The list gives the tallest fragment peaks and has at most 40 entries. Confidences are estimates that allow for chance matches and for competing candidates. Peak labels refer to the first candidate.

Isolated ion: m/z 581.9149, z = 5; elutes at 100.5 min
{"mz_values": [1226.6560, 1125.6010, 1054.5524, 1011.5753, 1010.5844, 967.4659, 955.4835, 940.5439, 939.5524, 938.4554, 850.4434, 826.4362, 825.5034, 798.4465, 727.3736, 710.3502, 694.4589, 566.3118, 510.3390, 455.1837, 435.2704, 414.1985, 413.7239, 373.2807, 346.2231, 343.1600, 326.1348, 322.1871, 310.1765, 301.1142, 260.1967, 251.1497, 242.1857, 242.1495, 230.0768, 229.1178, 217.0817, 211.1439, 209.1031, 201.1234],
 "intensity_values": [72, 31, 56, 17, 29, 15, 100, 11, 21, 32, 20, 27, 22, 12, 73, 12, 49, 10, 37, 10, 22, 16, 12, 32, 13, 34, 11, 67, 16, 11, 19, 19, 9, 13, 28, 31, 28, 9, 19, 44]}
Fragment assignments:
201.1234	internal-VE-CO
209.1031	internal-AH
217.0817	internal-TD
229.1178	internal-VE
230.0768	internal-ND
242.1857	y2-H2O
251.1497	internal-HL
260.1967	y2
301.1142	internal-DAN
322.1871	internal-LAH
343.1600	internal-NVE
373.2807	y3
413.7239	b8^2+
414.1985	internal-AIND
435.2704	internal-LAHL
510.3390	y4
694.4589	y6
710.3502	b7-NH3
727.3736	b7
798.4465	a8
825.5034	y7
826.4362	b8
938.4554	b9-NH3
939.5524	y8
955.4835	b9
1010.5844	y9
1054.5524	b10
1125.6010	y10
1226.6560	y11
Top candidate: AALKNDNVEVVAINDLTDANMLAHLLK
Estimated probability: 0.99
Could also be: none close
PTMs: none
Precursor mass error: +0.1 ppm
Intensity explained: 87%
Measured neutral mass: 2904.538 Da

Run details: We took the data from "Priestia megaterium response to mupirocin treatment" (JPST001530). The biological source of the sample is Priestia megaterium NBRC 15308 = ATCC 14581. Sample details: strain: NBRC 15308 (ATCC 14581). Proteolytic enzyme: trypsin. Spectrometer: Q Exactive.